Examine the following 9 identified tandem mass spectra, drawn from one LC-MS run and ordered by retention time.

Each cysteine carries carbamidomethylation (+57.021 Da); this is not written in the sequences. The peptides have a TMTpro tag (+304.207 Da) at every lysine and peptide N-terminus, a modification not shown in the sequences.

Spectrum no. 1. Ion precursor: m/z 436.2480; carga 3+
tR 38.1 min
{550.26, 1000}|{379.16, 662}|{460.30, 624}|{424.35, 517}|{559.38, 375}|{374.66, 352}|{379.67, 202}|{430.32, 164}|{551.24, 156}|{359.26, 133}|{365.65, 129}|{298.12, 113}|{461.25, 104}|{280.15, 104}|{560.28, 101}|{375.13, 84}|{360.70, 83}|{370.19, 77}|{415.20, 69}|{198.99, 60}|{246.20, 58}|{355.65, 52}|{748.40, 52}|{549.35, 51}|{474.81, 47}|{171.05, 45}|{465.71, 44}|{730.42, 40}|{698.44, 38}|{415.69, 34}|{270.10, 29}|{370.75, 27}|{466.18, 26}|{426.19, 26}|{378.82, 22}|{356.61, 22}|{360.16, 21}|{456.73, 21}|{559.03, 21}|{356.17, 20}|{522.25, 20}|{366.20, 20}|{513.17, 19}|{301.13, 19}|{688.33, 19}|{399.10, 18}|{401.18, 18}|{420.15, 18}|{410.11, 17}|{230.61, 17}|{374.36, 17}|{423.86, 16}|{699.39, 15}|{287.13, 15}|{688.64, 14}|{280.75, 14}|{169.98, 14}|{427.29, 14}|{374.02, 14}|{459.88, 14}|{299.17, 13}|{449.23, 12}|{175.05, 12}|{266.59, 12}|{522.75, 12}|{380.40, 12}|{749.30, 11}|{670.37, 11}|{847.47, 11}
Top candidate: DAGAEVVSVR (98%)
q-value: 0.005 | Neutral mass: 1305.722 Da
Labelled peaks: 280.15 [y5^2+], 365.65 [b5-H2O^2+], 374.66 [b5^2+], 415.20 [b6-H2O^2+], 424.35 [b6^2+], 430.32 [parent-H2O^3+], 460.30 [y4], 461.25 [y4 iso1], 559.38 [y5], 560.28 [y5 iso1], 730.42 [b5-H2O], 748.40 [b5], 749.30 [b5 iso1]

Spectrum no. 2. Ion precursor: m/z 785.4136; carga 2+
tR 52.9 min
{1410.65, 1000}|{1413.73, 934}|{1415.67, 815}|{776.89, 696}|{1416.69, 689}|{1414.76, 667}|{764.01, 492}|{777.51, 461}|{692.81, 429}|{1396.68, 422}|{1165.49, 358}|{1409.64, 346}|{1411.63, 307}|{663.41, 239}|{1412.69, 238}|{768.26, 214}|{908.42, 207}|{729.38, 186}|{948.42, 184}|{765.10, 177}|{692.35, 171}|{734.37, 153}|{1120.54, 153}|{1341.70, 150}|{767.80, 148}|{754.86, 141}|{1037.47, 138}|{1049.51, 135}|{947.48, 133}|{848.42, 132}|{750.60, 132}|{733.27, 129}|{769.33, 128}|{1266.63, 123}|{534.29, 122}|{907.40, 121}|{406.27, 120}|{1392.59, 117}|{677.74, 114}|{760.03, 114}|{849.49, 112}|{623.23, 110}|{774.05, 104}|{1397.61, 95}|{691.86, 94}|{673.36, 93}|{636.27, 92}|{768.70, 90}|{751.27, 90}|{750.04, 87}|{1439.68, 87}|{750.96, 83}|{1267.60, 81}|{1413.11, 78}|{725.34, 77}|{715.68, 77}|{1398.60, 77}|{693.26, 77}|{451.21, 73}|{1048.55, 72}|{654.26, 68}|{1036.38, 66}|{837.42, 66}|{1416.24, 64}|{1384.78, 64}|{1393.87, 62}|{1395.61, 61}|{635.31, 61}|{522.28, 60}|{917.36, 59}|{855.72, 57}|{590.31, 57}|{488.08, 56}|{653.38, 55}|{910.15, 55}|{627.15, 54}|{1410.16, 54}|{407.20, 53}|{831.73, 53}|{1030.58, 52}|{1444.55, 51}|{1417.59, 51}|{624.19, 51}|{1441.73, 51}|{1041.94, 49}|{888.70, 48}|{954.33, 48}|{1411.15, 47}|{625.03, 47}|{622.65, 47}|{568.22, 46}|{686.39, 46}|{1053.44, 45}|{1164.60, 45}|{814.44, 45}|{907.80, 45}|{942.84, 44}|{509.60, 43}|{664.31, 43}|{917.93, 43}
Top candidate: TQEANVTAFER (90%)
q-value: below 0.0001 | Neutral mass: 1568.813 Da
Labelled peaks: 406.27 [b1], 451.21 [y3], 522.28 [y4], 534.29 [b2], 623.23 [y5], 624.19 [y5 iso1], 635.31 [a3], 663.41 [b3], 664.31 [b3 iso1], 734.37 [b4], 776.89 [parent-H2O^2+], 848.42 [b5], 907.40 [y8], 947.48 [b6], 1030.58 [b7-H2O], 1036.38 [y9], 1048.55 [b7], 1164.60 [y10], 1266.63 [b9], 1267.60 [b9 iso1], 1395.61 [b10]

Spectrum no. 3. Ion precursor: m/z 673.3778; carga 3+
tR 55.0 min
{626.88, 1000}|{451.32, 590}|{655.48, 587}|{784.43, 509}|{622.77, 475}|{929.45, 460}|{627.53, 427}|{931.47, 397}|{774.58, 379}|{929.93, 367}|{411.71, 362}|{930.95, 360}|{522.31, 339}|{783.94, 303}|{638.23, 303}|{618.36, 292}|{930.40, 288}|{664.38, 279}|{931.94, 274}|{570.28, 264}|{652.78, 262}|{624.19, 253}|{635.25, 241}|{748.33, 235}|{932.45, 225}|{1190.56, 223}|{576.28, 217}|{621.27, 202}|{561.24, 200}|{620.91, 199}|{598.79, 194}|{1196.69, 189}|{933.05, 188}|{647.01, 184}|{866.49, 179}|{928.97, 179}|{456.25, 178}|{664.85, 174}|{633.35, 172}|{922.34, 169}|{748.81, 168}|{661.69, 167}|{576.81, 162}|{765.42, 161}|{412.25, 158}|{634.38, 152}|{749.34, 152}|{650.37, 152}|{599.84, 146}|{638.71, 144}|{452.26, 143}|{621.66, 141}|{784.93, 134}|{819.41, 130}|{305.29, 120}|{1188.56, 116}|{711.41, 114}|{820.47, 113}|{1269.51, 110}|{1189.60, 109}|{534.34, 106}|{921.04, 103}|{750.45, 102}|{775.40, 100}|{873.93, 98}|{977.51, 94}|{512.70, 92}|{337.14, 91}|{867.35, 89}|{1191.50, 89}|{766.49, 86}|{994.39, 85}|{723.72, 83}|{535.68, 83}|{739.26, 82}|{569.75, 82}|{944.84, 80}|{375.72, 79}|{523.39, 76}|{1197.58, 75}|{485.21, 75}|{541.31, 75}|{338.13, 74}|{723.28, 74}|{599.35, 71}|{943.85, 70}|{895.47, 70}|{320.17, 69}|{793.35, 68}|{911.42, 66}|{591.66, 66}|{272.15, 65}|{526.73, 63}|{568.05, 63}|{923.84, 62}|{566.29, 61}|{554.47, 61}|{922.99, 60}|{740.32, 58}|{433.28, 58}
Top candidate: QLVEHIGDVTGHRPR (99%)
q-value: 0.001 | Neutral mass: 2017.112 Da
Labelled peaks: 272.15 [y2], 411.71 [y7^2+], 433.28 [b1], 456.25 [b5^2+], 541.31 [b7^2+], 554.47 [y10^2+], 598.79 [b8^2+], 622.77 [y11^2+], 723.28 [y6], 774.58 [b4], 775.40 [b4 iso1], 793.35 [y14^2+], 873.93 [b13^2+], 911.42 [b5], 994.39 [y9], 1196.69 [b8], 1197.58 [b8 iso1]

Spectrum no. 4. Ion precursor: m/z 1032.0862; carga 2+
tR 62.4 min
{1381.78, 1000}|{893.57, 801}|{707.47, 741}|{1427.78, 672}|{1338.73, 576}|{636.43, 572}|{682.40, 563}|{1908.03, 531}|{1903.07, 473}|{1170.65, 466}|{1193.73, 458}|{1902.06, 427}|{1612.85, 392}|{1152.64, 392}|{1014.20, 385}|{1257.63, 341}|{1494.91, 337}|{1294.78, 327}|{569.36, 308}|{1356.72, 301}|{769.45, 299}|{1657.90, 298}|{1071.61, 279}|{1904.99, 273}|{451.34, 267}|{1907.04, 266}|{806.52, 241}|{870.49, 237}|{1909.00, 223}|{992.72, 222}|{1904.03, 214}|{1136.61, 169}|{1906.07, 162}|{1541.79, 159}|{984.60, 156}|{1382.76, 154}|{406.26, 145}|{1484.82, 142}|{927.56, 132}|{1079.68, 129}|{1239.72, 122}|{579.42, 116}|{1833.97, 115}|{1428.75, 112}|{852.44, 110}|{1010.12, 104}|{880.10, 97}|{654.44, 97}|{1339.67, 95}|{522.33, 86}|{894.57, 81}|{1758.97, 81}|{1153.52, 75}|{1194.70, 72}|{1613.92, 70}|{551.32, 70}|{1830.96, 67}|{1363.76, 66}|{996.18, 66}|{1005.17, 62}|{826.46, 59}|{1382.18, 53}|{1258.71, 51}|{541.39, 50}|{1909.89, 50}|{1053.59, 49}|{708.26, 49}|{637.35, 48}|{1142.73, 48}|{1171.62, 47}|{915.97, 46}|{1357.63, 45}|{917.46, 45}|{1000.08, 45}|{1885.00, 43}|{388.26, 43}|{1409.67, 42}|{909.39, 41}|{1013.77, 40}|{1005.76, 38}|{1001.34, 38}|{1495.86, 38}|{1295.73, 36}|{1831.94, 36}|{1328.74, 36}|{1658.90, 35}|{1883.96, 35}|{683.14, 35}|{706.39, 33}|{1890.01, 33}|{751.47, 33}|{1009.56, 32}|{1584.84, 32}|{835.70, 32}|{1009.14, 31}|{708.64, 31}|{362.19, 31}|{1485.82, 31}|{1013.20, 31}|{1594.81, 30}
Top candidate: TYISTGGSVSVAGGAK (99%)
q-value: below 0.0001 | Neutral mass: 2062.158 Da
Labelled peaks: 406.26 [b1], 451.34 [y1], 522.33 [y2], 541.39 [a2], 551.32 [b2-H2O], 569.36 [b2], 579.42 [y3], 636.43 [y4], 637.35 [y4 iso1], 654.44 [a3], 682.40 [b3], 707.47 [y5], 751.47 [b4-H2O], 769.45 [b4], 806.52 [y6], 852.44 [b5-H2O], 870.49 [b5], 893.57 [y7], 894.57 [y7 iso1], 909.39 [b6-H2O], 927.56 [b6], 984.60 [b7], 992.72 [y8], 1053.59 [b8-H2O], 1071.61 [b8], 1079.68 [y9], 1136.61 [y10], 1142.73 [a9], 1152.64 [b9-H2O], 1153.52 [b9-H2O iso1], 1170.65 [b9], 1171.62 [b9 iso1], 1193.73 [y11], 1194.70 [y11 iso1], 1239.72 [b10-H2O], 1257.63 [b10], 1258.71 [b10 iso1], 1294.78 [y12], 1295.73 [y12 iso1], 1328.74 [a11], 1338.73 [b11-H2O], 1339.67 [b11-H2O iso1], 1356.72 [b11], 1357.63 [b11 iso1], 1363.76 [y13-H2O], 1381.78 [y13], 1427.78 [b12], 1428.75 [b12 iso1], 1484.82 [b13], 1485.82 [b13 iso1], 1494.91 [y14], 1495.86 [y14 iso1], 1541.79 [b14], 1584.84 [a15], 1594.81 [b15-H2O], 1612.85 [b15], 1613.92 [b15 iso1], 1657.90 [y15], 1658.90 [y15 iso1]

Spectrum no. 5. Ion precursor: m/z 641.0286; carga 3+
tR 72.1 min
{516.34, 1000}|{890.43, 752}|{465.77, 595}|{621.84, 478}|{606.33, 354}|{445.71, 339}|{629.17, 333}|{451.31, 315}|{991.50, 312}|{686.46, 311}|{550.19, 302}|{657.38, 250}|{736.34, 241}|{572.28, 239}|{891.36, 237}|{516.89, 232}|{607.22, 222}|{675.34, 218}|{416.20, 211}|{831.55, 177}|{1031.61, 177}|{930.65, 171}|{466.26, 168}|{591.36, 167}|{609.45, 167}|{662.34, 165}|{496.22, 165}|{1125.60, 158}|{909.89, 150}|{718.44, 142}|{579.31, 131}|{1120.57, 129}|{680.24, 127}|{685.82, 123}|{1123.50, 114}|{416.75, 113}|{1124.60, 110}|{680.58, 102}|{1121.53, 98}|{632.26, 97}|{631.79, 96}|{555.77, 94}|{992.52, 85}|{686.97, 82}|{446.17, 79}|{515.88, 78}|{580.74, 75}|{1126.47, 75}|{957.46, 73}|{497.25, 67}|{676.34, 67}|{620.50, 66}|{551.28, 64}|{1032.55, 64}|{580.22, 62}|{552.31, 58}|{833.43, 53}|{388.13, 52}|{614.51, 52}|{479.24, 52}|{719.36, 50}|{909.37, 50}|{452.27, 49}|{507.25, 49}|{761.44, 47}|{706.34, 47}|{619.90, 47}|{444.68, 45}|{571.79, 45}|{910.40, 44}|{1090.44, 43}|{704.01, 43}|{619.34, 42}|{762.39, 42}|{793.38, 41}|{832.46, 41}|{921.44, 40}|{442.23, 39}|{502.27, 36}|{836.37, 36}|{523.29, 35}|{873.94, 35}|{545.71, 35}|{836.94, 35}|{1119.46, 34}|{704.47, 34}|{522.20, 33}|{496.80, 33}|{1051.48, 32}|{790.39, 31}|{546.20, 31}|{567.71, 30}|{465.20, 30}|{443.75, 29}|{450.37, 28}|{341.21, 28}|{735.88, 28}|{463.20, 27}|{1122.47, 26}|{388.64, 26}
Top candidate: VGGTVLVTPSGVPYDR (99%)
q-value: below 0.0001 | Neutral mass: 1920.064 Da
Labelled peaks: 445.71 [y8^2+], 465.77 [b7^2+], 496.22 [y9^2+], 516.34 [b8^2+], 550.19 [y4], 551.28 [y4 iso1], 591.36 [a4], 619.34 [b4], 686.46 [b12^2+], 706.34 [y6], 718.44 [b5], 719.36 [b5 iso1], 793.38 [y7], 831.55 [b6], 832.46 [b6 iso1], 890.43 [y8], 891.36 [y8 iso1], 930.65 [b7], 991.50 [y9], 992.52 [y9 iso1], 1031.61 [b8], 1032.55 [b8 iso1]

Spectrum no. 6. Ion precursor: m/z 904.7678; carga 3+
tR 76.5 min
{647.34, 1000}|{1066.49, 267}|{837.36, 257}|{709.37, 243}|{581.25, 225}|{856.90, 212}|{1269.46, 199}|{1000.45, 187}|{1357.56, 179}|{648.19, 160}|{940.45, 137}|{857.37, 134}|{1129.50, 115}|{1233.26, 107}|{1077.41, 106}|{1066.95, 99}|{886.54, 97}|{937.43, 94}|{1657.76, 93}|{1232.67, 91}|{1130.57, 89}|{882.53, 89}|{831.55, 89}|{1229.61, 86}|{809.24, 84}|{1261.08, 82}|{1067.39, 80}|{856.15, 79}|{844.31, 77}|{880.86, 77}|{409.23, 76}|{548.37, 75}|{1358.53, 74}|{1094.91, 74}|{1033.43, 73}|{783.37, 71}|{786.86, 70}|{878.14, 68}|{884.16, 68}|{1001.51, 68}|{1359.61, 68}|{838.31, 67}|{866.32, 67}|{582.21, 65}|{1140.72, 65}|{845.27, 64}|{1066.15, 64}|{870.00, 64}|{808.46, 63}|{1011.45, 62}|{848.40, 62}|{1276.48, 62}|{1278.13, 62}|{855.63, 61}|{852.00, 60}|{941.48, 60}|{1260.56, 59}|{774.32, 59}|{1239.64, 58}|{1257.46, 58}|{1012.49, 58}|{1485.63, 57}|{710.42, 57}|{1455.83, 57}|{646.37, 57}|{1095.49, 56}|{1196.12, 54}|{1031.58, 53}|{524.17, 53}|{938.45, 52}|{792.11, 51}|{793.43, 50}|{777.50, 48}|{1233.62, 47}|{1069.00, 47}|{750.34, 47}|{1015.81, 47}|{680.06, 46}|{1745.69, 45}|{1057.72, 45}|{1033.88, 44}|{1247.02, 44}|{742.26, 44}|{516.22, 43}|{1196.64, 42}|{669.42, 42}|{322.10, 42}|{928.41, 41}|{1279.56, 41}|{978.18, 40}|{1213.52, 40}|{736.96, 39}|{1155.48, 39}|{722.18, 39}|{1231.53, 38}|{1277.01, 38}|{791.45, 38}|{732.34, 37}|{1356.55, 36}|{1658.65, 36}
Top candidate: GWVPPVAEEGEQEYQQGDSFR (99%)
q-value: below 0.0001 | Neutral mass: 2711.282 Da
Labelled peaks: 322.10 [y2], 409.23 [y3], 524.17 [y4], 548.37 [b2], 581.25 [y5], 582.21 [y5 iso1], 647.34 [b3], 648.19 [b3 iso1], 709.37 [y6], 710.42 [y6 iso1], 786.86 [y13^2+], 837.36 [y7], 838.31 [y7 iso1], 856.90 [b13^2+], 940.45 [b6], 941.48 [b6 iso1], 1000.45 [y8], 1001.51 [y8 iso1], 1033.43 [y18^2+], 1066.49 [b16^2+], 1129.50 [y9], 1130.57 [y9 iso1], 1140.72 [b8], 1196.12 [b19^2+], 1257.46 [y10], 1261.08 [b20-H2O^2+ or b20-NH3^2+], 1269.46 [b20^2+], 1455.83 [b11]

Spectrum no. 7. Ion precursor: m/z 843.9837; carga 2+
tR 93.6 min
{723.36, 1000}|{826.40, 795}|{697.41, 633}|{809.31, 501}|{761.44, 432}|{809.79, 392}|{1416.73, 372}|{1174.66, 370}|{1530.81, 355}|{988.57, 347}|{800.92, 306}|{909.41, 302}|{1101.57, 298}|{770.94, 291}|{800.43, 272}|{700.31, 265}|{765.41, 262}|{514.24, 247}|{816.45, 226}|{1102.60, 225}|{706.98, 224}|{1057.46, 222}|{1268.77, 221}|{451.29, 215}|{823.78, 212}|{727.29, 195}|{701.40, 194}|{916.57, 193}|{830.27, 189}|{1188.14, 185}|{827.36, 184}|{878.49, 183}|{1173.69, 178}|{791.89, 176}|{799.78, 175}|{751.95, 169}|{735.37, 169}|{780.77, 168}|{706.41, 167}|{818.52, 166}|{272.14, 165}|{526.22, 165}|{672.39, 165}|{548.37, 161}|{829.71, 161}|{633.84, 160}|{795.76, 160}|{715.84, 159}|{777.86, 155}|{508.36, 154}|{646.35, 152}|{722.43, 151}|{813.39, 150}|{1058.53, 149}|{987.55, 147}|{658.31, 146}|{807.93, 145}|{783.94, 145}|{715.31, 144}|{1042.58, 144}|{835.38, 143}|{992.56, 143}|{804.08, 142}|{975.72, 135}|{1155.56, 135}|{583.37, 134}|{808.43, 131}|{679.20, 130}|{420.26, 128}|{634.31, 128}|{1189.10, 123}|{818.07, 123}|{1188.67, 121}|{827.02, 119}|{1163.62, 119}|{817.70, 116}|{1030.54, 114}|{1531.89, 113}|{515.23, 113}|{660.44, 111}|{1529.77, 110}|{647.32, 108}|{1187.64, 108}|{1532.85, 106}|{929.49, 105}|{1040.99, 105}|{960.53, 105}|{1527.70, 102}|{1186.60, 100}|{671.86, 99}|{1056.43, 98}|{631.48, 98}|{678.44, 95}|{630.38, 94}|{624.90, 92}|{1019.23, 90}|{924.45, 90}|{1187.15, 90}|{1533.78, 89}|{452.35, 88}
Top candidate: DLLLLDADIEPR (90%)
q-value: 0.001 | Neutral mass: 1685.953 Da
Labelled peaks: 272.14 [y2], 420.26 [b1], 514.24 [y4], 646.35 [b3], 700.31 [y6], 987.55 [b6], 1155.56 [b8-H2O], 1173.69 [b8], 1268.77 [b9-H2O]

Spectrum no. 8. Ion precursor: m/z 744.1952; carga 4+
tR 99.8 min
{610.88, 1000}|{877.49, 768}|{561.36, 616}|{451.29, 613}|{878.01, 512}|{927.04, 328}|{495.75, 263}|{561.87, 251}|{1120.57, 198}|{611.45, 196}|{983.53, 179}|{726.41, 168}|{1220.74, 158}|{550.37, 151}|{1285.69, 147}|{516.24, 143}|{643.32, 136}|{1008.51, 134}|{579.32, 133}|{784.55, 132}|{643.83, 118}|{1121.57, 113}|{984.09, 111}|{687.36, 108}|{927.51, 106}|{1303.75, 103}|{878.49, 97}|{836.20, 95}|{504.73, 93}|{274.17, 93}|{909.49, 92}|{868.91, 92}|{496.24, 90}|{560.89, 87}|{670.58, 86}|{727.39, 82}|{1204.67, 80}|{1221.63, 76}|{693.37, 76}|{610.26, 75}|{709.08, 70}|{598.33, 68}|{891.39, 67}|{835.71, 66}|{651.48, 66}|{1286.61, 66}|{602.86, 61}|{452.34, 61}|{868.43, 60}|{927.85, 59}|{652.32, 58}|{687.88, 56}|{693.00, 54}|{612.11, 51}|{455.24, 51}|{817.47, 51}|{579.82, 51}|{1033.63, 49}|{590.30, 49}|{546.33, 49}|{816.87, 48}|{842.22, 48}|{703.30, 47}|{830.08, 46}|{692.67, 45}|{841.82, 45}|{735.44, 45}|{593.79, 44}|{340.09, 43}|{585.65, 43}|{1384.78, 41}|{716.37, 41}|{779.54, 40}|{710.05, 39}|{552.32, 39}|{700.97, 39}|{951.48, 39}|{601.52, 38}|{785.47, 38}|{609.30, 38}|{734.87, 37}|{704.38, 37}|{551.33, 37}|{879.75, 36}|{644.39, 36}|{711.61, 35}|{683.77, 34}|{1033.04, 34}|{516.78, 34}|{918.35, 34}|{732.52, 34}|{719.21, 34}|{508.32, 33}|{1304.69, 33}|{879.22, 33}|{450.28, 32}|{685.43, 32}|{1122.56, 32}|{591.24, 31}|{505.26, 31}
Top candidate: GALFDTVIVPPNQAAILGIGATVK (90%)
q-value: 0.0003 | Neutral mass: 2972.752 Da
Labelled peaks: 451.29 [y1], 452.34 [y1 iso1], 504.73 [b7^2+], 546.33 [b3], 550.37 [y2], 551.33 [y2 iso1], 561.36 [b8^2+], 610.88 [b9^2+], 651.48 [y3], 693.37 [b4], 779.54 [y5], 877.49 [y15^2+], 909.49 [b6], 927.04 [y16^2+], 983.53 [y17^2+], 1008.51 [b7], 1220.74 [b9], 1221.63 [b9 iso1]

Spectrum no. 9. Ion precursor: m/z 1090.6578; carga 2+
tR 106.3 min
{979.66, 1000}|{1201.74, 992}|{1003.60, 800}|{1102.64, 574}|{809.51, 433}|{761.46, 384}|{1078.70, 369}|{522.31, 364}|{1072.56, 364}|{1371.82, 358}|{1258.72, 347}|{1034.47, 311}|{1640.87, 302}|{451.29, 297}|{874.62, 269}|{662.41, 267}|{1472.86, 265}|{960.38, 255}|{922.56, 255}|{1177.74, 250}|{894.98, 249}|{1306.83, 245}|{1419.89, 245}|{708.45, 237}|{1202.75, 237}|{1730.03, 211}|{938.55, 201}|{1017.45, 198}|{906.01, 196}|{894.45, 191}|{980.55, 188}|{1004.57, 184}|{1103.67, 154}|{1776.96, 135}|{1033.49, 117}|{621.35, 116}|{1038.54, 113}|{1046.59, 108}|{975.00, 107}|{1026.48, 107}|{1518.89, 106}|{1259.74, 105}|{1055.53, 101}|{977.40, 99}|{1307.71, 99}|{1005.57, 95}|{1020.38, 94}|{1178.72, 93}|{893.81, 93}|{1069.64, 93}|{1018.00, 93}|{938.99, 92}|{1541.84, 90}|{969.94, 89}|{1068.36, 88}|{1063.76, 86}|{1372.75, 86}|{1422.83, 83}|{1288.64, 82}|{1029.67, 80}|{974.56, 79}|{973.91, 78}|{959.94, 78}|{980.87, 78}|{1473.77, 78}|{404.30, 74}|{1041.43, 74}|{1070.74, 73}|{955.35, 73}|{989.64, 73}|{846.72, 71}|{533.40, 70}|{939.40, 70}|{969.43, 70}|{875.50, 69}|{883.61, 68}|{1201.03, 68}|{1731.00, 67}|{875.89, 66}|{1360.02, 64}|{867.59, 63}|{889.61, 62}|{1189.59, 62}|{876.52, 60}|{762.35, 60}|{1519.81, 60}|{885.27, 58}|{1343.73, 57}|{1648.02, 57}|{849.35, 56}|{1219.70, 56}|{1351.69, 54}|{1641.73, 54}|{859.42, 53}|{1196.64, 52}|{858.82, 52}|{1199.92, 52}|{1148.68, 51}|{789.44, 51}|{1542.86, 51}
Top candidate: VEEVLEVVGLTSVAK (99%)
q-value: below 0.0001 | Neutral mass: 2179.301 Da
Labelled peaks: 404.30 [b1], 451.29 [y1], 522.31 [y2], 533.40 [b2], 621.35 [y3], 662.41 [b3], 708.45 [y4], 761.46 [b4], 762.35 [b4 iso1], 809.51 [y5], 874.62 [b5], 875.50 [b5 iso1], 922.56 [y6], 979.66 [y7], 980.55 [y7 iso1], 1003.60 [b6], 1004.57 [b6 iso1], 1078.70 [y8], 1102.64 [b7], 1103.67 [b7 iso1], 1177.74 [y9], 1178.72 [y9 iso1], 1201.74 [b8], 1202.75 [b8 iso1], 1258.72 [b9], 1259.74 [b9 iso1], 1306.83 [y10], 1307.71 [y10 iso1], 1343.73 [a10], 1371.82 [b10], 1372.75 [b10 iso1], 1419.89 [y11], 1472.86 [b11], 1473.77 [b11 iso1], 1518.89 [y12], 1519.81 [y12 iso1], 1541.84 [b12-H2O], 1542.86 [b12-H2O iso1], 1640.87 [b13-H2O], 1641.73 [b13-H2O iso1], 1648.02 [y13], 1730.03 [b14], 1731.00 [b14 iso1], 1776.96 [y14]

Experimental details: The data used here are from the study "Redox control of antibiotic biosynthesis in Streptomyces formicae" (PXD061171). The origin of the sample is Streptomyces formicae. Experimental condition: material: whole-cell biomass; medium: SFM agar; time: 5 days growth. The sample was digested using trypsin. Measured on Orbitrap Eclipse (CID). Fragment masses are of low resolution, good to about 0.5 m/z.